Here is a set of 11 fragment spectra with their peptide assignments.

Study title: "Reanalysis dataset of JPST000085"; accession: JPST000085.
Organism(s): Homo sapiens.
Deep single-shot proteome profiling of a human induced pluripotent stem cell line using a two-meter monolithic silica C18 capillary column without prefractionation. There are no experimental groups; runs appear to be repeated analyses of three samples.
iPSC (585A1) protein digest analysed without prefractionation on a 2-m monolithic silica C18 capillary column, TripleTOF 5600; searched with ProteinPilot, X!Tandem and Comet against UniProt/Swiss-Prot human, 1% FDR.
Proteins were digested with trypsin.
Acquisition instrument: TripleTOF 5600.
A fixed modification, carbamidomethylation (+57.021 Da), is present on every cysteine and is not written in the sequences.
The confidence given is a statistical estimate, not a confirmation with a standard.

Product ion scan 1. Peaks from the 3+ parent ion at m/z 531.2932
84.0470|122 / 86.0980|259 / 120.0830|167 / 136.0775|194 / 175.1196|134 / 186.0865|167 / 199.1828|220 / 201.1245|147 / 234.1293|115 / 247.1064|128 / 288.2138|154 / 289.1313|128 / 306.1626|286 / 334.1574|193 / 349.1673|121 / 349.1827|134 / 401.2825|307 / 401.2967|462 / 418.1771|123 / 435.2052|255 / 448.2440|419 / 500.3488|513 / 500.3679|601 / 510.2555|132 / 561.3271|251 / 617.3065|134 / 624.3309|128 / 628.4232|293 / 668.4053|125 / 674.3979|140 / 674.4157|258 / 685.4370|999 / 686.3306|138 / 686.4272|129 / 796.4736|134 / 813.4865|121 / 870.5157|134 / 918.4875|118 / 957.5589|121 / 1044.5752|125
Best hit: WFTLSSGQGQVLLR, probability 99%
Calculated mass: 1590.8518 Da; Explained intensity: 52%; Protein's organism: Homo sapiens; Order taken from the database: W1-F2
Labelled peaks: y6+ 685.4370, y4+ 500.3488, y3+ 401.2825, y5+ 628.4232, a2+ 306.1626, imm L/I 86.0980, b3+ 435.2052, b2+ 334.1574, imm F 120.0830, int. GQ 186.0865, int. LS 201.1245, y1+ 175.1196, b5-H2O+ 617.3065, y7-NH3+ 796.4736, y8+ 870.5157, y10+ 1044.5752, y6-NH3+ 668.4053, y7+ 813.4865, y9+ 957.5589

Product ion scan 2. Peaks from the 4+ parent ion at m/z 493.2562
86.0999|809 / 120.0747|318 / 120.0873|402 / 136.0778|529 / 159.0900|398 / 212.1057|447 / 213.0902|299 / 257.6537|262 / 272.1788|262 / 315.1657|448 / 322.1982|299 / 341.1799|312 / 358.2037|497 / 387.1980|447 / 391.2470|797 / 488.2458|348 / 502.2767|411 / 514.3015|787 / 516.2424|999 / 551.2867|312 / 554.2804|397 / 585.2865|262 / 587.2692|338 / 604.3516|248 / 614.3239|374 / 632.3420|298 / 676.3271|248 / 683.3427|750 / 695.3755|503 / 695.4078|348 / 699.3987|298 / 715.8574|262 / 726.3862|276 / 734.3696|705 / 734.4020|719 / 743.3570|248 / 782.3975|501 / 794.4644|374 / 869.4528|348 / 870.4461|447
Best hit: RETEASSINLSVYEPFK, probability 90%
Calculated mass: 1968.9793 Da; Explained intensity: 29%; Protein's organism: Homo sapiens; Order taken from the database: R1-T3, S6-L10, Y13-K17
Labelled peaks: b4+ 516.2424, y5+ 683.3427, imm Y 136.0778, y6+ 782.3975, int. SIN 315.1657, b3+ 387.1980, a4+ 488.2458, y7+ 869.4528, b5+ 587.2692, b10++ 551.2867

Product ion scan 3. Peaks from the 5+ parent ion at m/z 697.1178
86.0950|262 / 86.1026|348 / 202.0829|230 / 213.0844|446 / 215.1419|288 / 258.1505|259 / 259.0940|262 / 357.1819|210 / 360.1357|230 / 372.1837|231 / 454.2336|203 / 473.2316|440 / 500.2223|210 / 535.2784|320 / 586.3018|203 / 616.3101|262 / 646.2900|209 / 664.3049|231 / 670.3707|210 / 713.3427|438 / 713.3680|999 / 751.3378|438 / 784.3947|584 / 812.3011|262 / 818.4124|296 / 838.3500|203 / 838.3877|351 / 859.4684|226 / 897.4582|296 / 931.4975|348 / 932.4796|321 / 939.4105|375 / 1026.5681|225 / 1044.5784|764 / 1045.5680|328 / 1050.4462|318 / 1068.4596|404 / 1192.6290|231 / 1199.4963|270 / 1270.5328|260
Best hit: LTEELQTVENGYHDNPTLEVMETSSEMQEK, probability 90%
Calculated mass: 3480.5549 Da; Explained intensity: 32%; Protein's organism: Homo sapiens; Order taken from the database: L1-T2, Q6-V20, E26-K30
Labelled peaks: b4+ 473.2316, y6+ 751.3378, y9+ 1068.4596, y8+ 939.4105, y9-H2O+ 1050.4462, b8-NH3+ 897.4582, b2+ 215.1419, y10+ 1199.4963, imm L/I 86.0950, y2-H2O+ 258.1505, y5+ 664.3049, y5-H2O+ 646.2900, b5+ 586.3018, y7+ 838.3500

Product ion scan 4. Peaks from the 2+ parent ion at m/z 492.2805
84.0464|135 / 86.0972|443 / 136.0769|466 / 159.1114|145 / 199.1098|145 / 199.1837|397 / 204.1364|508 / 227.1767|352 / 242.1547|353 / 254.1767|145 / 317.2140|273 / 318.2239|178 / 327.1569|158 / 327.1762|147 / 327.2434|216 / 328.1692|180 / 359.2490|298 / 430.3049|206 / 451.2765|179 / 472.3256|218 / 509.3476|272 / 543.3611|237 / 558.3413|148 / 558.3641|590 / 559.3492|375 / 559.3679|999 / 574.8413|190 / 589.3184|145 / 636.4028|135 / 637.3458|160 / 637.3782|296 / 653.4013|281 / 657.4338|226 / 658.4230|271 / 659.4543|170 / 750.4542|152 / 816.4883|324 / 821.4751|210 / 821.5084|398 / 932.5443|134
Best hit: KGRHMGIGK, probability 90%
Calculated mass: 982.5495 Da; Explained intensity: 11%; Protein's organism: Homo sapiens; Order taken from the database: K1-G6, G8-K9
Labelled peaks: y2+ 204.1364, imm L/I 86.0972, y3+ 317.2140

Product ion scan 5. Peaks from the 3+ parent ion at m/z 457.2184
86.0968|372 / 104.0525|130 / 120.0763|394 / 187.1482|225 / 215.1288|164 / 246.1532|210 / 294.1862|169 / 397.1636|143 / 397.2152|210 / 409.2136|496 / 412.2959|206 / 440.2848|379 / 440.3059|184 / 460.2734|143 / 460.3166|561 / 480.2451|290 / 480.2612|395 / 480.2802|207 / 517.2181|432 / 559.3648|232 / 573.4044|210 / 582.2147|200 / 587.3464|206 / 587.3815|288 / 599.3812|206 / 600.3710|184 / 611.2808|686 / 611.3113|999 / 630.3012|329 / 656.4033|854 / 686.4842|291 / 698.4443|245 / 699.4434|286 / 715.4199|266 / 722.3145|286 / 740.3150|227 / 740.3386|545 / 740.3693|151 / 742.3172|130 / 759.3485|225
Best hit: SSLDNIEMAYAR, probability 99%
Calculated mass: 1368.6344 Da; Explained intensity: 33%; Protein's organism: Homo sapiens; Order taken from the database: S1-N5, A11-R12
Labelled peaks: y5+ 611.2808, y6+ 740.3386, y3+ 409.2136, b5+ 517.2181, imm L/I 86.0968, b6+ 630.3012, y4+ 480.2451, y6-H2O+ 722.3145, b7+ 759.3485, y2+ 246.1532, imm M 104.0525, b7-NH3+ 742.3172

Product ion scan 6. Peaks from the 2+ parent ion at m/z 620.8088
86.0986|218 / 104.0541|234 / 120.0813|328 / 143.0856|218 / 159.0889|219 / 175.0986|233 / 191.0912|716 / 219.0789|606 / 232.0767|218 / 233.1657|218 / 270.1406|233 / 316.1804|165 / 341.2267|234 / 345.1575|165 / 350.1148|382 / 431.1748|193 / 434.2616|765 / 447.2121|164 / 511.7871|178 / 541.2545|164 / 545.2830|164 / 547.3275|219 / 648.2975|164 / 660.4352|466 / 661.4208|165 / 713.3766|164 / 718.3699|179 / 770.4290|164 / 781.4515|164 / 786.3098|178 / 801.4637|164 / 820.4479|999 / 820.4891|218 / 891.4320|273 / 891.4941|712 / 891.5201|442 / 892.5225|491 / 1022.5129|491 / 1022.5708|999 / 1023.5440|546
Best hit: SMMACLLSSLK, probability 99%
Calculated mass: 1239.6025 Da; Explained intensity: 34%; Protein's organism: Homo sapiens; Order taken from the database: S1-M2, S8-K11
Labelled peaks: y7+ 820.4479, y4+ 434.2616, y8+ 891.4941, b2+ 219.0789, y6+ 660.4352, b3+ 350.1148, imm M 104.0541, imm L/I 86.0986, int. ACL 345.1575

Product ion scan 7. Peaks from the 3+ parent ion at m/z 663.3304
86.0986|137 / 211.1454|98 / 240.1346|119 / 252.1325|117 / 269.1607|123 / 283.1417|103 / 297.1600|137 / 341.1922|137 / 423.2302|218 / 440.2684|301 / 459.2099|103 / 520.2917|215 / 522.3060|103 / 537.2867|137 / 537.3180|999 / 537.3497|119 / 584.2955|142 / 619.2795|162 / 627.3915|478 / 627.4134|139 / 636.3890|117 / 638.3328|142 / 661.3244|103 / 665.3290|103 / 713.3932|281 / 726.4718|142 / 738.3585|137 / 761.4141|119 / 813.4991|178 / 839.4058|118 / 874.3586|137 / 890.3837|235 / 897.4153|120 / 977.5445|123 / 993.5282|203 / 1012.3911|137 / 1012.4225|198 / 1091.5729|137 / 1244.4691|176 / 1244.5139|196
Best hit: ERFEGFMDYSVPEILR, probability 90%
Calculated mass: 1986.9509 Da; Explained intensity: 23%; Protein's organism: Homo sapiens; Order taken from the database: E1-G5, F6-M7, S10-V11, P12-R16
Labelled peaks: y5+ 627.3915, b8+ 1012.4225, b10-H2O+ 1244.5139, y7+ 813.4991, b5+ 619.2795, y9+ 1091.5729, y9-H2O++ 537.2867, imm L/I 86.0986

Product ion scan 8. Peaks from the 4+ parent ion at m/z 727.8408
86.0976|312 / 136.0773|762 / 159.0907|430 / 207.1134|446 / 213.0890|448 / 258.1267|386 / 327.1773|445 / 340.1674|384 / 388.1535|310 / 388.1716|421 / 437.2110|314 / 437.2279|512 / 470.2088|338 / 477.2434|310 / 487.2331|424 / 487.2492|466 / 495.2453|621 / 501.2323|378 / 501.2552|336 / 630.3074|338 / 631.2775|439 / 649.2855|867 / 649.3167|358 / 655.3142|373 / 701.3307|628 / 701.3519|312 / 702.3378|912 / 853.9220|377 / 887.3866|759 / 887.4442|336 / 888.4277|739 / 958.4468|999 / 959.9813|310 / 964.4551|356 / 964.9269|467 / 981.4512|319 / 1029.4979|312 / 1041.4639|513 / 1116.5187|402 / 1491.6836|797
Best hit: MGQAVPAPTGAPPGGQPDYSAAWAEYYR, probability 90%
Calculated mass: 2907.3286 Da; Explained intensity: 37%; Protein's organism: Homo sapiens; Order taken from the database: M1-A4, P6-A7, P8-Q16, P17-Y19, A22-W23, A24-E25, Y26-R28
Labelled peaks: y7+ 958.4468, y12+ 1491.6836, imm Y 136.0773, y5+ 701.3307, y10-H2O++ 631.2775, imm W 159.0907, b5+ 487.2331, b4+ 388.1716, y9+ 1116.5187, b7+ 655.3142, b11-NH3+ 964.4551, b5-NH3+ 470.2088, y3+ 501.2552, y8+ 1029.4979

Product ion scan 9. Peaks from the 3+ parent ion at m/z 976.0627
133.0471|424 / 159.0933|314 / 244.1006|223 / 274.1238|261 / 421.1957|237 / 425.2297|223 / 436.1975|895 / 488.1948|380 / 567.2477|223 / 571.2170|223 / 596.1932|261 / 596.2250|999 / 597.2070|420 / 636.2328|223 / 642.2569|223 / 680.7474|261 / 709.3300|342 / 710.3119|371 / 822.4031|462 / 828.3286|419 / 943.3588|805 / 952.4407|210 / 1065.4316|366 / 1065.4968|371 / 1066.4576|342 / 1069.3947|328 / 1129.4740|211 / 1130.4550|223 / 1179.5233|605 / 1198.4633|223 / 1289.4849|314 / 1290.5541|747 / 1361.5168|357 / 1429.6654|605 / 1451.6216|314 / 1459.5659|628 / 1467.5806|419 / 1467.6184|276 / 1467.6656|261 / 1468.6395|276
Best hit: KEDDPNEDWCAVCQNGGELLCCEK, probability 90%
Calculated mass: 2925.1674 Da; Explained intensity: 41%; Protein's organism: Homo sapiens; Order taken from the database: K1-D4, P5-E7, W9-C10, C13-Q14, N15-L20, C21-K24
Labelled peaks: y4+ 596.2250, b8+ 943.3588, y11-NH3+ 1290.5541, b12+ 1459.5659, y10+ 1179.5233, b7+ 828.3286, b4+ 488.1948, imm W 159.0933, b10+ 1289.4849, y12+ 1467.6184, b11++ 680.7474, b5-H2O+ 567.2477, b10-H2O++ 636.2328

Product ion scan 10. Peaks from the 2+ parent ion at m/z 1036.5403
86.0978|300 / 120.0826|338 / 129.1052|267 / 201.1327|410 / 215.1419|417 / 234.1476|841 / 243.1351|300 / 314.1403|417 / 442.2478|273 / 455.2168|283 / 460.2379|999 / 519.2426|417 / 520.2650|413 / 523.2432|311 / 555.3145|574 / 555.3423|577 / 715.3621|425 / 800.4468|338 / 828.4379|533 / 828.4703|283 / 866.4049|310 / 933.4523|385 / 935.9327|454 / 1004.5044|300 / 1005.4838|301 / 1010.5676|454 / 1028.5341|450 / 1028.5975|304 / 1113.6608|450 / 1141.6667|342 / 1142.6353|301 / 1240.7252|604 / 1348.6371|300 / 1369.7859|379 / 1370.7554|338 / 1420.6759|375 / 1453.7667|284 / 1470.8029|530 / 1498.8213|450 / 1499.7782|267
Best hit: RAIVDCIISIVEENPESK, probability 90%
Calculated mass: 2071.0620 Da; Explained intensity: 50%; Protein's organism: Homo sapiens; Order taken from the database: R1-D5, I8-I10, P15-E16, S17-K18
Labelled peaks: y4+ 460.2379, y2+ 234.1476, b11+ 1240.7252, b5+ 555.3145, b7+ 828.4379, a13+ 1470.8029, b9-H2O+ 1010.5676, a10+ 1113.6608, b13+ 1498.8213, b6+ 715.3621, int. PES 314.1403, b12+ 1369.7859, b10+ 1141.6667, a7+ 800.4468, imm L/I 86.0978, y1-H2O+ 129.1052, y13-H2O+ 1499.7782

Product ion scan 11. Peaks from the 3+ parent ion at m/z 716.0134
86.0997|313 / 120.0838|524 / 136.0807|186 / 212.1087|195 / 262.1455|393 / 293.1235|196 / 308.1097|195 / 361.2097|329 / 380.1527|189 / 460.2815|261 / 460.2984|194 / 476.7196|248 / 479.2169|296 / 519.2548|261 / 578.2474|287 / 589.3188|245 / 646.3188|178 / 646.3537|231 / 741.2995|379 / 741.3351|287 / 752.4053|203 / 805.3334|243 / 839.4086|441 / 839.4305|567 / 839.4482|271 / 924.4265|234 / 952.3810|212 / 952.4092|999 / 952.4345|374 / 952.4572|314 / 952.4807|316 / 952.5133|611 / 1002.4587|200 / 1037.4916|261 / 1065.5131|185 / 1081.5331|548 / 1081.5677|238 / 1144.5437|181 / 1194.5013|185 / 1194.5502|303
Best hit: FCNRYPNIELSYEVVDK, probability 99%
Calculated mass: 2145.0201 Da; Explained intensity: 43%; Protein's organism: Homo sapiens; Order taken from the database: F1-C2, N3-R4, P6-N7, S11-Y12, V15-K17
Labelled peaks: b7+ 952.4092, y8+ 952.5133, y9+ 1081.5331, y7+ 839.4086, b5+ 741.2995, y3+ 361.2097, b9+ 1194.5502, int. SYEV 479.2169, b4+ 578.2474, y4+ 460.2815, y5+ 589.3188, b2+ 308.1097, b8+ 1065.5131, y11-NH3++ 646.3188